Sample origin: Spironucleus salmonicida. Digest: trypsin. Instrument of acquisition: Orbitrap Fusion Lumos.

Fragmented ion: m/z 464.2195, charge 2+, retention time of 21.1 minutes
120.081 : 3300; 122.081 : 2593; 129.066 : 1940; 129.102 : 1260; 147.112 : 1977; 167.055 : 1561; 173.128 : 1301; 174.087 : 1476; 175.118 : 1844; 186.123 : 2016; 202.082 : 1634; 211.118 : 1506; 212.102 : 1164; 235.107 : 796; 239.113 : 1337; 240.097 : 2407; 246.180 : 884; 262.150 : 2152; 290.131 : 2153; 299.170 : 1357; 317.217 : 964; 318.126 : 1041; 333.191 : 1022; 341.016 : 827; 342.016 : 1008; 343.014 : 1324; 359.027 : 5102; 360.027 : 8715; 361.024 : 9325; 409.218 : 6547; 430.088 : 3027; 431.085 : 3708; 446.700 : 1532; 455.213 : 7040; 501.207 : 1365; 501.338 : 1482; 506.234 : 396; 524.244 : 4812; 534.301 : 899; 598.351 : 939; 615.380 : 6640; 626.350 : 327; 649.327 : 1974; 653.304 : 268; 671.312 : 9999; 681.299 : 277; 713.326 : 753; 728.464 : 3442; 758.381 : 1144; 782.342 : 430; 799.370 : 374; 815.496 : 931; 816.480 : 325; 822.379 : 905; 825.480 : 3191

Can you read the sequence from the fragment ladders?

Given a precursor m/z of 464.2195 and a charge of 2+, the neutral mass equals 926.424 Da.

y series, read from the C-terminus, starting from water plus a proton (19.018):
y1 175.118: +156.100 = R
y2 262.150: +87.032 = S
y3 409.218: +147.068 = F
y4 524.244: +115.026 = D
y5 671.312: +147.068 = F
y6 799.370: +128.058 = Q
From the end of the y ladder to the whole peptide (MH+): 128.06 = Q

Match = QQFDFSR, mass (calc.) = 926.425 Da.

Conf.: 99%
Fragment annotation: y1 = 175.118, y2 = 262.150, y3 = 409.218, y4 = 524.244, y5 = 671.312, y6 = 799.370, y4-H2O = 506.234, y5-H2O = 653.304, y6-NH3 = 782.342, b2-H2O = 239.113, b2-NH3 = 240.097, b4-H2O = 501.207, prec-H2O²⁺ = 455.213, imm F = 120.081